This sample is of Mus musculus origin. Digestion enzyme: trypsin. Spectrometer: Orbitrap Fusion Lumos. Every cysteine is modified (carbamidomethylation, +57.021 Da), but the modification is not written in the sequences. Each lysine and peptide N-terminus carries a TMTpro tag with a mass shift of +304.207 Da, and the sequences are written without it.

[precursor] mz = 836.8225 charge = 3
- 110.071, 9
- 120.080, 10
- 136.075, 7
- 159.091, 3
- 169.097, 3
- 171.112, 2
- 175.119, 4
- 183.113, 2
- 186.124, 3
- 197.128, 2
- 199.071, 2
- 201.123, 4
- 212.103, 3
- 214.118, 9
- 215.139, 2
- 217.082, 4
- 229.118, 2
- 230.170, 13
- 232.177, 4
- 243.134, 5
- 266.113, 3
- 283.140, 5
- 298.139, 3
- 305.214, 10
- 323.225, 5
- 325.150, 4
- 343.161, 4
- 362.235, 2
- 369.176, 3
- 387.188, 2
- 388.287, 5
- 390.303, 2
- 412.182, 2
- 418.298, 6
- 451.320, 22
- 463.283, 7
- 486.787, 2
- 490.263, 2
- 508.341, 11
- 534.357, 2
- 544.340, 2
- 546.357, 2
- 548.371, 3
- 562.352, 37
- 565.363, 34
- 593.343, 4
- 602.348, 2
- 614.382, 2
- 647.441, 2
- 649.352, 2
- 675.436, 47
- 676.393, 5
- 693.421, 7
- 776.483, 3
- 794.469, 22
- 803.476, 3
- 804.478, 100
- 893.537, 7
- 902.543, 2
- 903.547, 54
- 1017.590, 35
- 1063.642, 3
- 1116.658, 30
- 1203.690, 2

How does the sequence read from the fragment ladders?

Charge 3+ and m/z 836.8225 put the neutral mass of the precursor at 2507.446 Da.

Stepping through the y ions from the C-terminus, beginning from water plus a proton (19.018):
y1 451.320: +432.302 = K(+304.21)
y2 508.341: +57.021 = G
y3 565.363: +57.022 = G
y4 693.421: +128.058 = Q
y5 794.469: +101.048 = T
y6 893.537: +99.068 = V
y8 1063.642: +170.105 = tentatively A + V, or G + L/I, order unknown
Last y -> MH+ (whole peptide): 1444.81 = an open gap

b series, reading in from the N-terminus, initial value a proton (1.007):
b1 362.235: +361.228 = G with the terminal +304.21
b2 463.283: +101.048 = T
b3 562.352: +99.069 = V
b4 675.436: +113.084 = L/I
b5 804.478: +129.042 = E
b6 903.547: +99.069 = V
b7 1017.590: +114.043 = N
b8 1116.658: +99.068 = V
b9 1203.690: +87.032 = S

Between the cleavages of b 1203.690 and y 1063.642, by the precursor mass: 242.13 = tentatively E + L/I, order unknown

Sequence with mass gaps: GTVLEVNVS<242.13><170.105>VTQGGK. L = Leu or Ile.

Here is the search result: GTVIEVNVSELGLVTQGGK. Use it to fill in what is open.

EL accounts for the 242.13 gap (calc. 242.127).
GL accounts for the 170.105 gap (calc. 170.106).
Peptide mass: 2507.446 Da (calculated).

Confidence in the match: 99%
Assigned peaks: 171.112 = internal LG; 183.113 = internal TV-H2O; 186.124 = internal VN-CO; 199.071 = internal SE-H2O; 201.123 = internal TV; 214.118 = internal VN; 215.139 = internal IE-CO; 217.082 = internal SE; 229.118 = internal EV; 243.134 = internal IE; 305.214 = intact tag; 325.150 = internal EVN-H2O; 343.161 = internal EVN; 362.235 = b1; 387.188 = internal SELG; 451.320 = y1; 463.283 = b2; 508.341 = y2; 534.357 = a3; 544.340 = b3-H2O; 562.352 = b3; 565.363 = y3; 647.441 = a4; 675.436 = b4; 676.393 = y4-NH3; 693.421 = y4; 776.483 = a5; 794.469 = y5; 804.478 = b5; 893.537 = y6; 903.547 = b6; 1017.590 = b7; 1063.642 = y8; 1116.658 = b8; 1203.690 = b9